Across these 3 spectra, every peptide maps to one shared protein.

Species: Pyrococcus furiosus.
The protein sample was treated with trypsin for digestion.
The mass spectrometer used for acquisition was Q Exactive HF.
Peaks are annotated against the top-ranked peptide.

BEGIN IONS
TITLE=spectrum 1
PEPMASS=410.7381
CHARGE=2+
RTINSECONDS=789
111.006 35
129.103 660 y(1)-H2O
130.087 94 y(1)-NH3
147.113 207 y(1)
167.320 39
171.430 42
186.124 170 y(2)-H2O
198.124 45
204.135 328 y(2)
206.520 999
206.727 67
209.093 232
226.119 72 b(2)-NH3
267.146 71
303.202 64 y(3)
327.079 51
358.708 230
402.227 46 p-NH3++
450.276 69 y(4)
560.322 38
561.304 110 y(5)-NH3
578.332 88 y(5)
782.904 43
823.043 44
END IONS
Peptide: NKQFVGK - near certain

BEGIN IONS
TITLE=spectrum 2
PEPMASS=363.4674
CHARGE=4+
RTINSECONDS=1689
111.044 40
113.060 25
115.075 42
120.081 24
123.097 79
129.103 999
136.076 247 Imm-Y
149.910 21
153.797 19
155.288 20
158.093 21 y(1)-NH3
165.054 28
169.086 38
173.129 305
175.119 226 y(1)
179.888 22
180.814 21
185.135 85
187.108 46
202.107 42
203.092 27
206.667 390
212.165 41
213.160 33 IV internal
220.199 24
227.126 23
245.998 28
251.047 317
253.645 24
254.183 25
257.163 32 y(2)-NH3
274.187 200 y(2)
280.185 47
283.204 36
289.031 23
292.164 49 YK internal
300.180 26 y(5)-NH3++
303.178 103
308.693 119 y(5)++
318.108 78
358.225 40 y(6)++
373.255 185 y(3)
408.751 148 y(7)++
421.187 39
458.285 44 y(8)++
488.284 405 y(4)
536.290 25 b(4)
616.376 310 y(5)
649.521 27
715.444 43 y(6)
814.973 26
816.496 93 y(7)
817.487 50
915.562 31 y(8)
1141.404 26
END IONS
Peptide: MYKIVTVKDVVR - near certain

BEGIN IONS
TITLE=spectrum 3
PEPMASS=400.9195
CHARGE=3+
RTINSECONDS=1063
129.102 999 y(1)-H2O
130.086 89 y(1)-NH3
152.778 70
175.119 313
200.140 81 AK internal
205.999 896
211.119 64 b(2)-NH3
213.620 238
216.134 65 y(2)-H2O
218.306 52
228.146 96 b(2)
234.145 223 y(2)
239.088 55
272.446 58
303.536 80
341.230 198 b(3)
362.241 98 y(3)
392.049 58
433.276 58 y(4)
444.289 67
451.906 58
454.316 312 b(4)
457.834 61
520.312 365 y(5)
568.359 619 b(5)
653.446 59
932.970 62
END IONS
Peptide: ARIINISAKSK - near certain

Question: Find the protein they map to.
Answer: DNA-directed RNA polymerase subunit Rpo7 (rpo7, Q8U439).

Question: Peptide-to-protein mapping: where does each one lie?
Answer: MYKIVTVKDVVR (1-12), NKQFVGK (124-130), ARIINISAKSK (144-154).

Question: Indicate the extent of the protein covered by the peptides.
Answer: Of 189 residues, they cover 30 (16%).